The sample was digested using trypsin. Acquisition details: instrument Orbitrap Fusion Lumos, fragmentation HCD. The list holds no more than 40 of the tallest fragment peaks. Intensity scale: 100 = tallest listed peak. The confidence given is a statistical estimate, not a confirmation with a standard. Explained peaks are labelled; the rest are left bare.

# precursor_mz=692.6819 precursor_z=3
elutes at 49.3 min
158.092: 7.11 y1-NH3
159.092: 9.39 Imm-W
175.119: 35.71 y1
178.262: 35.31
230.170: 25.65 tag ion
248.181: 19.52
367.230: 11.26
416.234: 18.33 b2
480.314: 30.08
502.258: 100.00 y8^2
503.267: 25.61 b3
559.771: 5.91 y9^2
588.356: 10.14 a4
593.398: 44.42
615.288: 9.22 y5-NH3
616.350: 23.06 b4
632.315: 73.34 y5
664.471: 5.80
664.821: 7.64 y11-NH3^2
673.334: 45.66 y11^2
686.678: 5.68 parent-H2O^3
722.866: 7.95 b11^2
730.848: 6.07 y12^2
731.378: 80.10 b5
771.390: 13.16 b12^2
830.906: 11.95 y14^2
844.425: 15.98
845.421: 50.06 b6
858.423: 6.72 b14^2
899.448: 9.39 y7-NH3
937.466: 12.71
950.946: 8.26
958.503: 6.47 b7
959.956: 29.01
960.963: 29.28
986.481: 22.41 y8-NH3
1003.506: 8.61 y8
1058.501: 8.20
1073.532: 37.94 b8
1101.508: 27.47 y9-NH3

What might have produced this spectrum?
(+229.16)-GESLDNLDSQRPSSWR
Probability: 0.99

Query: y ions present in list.
y1, y5, y8, y9, y11, y12 and y14.